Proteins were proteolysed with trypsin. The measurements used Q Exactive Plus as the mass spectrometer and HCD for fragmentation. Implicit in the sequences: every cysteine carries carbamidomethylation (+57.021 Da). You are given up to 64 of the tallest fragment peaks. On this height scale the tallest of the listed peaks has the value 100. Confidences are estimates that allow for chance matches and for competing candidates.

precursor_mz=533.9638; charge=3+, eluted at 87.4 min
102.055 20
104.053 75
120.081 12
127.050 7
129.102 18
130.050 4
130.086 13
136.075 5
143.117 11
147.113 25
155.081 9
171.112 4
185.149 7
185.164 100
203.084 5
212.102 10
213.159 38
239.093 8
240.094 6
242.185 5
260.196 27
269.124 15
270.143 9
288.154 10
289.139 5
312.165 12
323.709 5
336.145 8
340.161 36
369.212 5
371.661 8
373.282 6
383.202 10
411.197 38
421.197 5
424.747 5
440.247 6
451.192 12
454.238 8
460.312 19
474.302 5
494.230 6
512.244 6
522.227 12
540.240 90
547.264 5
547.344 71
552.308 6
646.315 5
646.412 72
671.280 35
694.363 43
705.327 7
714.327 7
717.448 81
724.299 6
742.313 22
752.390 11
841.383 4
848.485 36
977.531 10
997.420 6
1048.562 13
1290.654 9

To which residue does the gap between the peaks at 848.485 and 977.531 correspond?
The match is glutamate (E): gap 129.046, residue mass 129.043.

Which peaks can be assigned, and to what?
147.113: y1
260.196: y2
373.282: y3
460.312: y4
547.344: y5
646.412: y6
323.709: y6(2+)
717.448: y7
848.485: y8
424.747: y8(2+)
977.531: y9
1048.562: y10
1290.654: y14
694.363: y15(2+)
213.159: b2
552.308: b7
752.390: b9
129.102: y1-H2O
130.086: y1-NH3
242.185: y2-H2O
185.164: a2
143.117: internal AV-CO
155.081: internal PG
171.112: internal AV
203.084: internal MA
212.102: internal PGG
269.124: internal PGGG
270.143: internal SSI-H2O
288.154: internal SSI
340.161: internal PGGGA
411.197: internal PGGGAA
102.055: Imm-E
104.053: Imm-M

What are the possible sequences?
LVPGGGAAEMAVSSILK - firm

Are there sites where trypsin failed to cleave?
Zero.

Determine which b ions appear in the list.
b2, b7 and b9.

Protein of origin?
T-complex protein 1 subunit gamma (Mp_7g14360, A0AAF6BZI4), residues 407 to 423 (other genes whose proteins hold it: 1).